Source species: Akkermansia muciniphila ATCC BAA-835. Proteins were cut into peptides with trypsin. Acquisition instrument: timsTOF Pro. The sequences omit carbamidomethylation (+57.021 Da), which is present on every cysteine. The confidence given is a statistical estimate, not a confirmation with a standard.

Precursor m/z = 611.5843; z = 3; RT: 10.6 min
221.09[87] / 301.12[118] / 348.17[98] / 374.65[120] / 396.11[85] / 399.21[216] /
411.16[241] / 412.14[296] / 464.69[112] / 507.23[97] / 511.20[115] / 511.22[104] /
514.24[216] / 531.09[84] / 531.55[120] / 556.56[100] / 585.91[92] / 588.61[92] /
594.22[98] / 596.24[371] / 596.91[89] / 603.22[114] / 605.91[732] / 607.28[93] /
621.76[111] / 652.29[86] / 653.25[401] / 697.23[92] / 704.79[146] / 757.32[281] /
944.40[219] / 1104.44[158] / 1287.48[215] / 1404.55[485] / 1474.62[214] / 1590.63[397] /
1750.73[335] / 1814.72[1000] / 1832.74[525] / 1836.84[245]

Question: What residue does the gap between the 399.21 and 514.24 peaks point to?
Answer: The residue mass of aspartate (D) is 115.03, which matches the gap of 115.03.

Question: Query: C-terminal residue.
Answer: Residue: arginine (R).

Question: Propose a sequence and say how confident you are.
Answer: QNDAVNSCWM(+15.99)PDSHR
Confidence: secure, 99%
Alternatives: -

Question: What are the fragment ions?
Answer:
int(NDA): 301.12
y3: 399.21
b4-H2O: 411.16
b4-NH3: 412.14
b5-NH3: 511.22
y4: 514.24
y9++: 596.24
prec-NH3+++: 605.91
y10++: 653.25
y7: 944.40
y8: 1104.44
y10-H2O: 1287.48
y11: 1404.55
y13: 1590.63
prec: 1832.74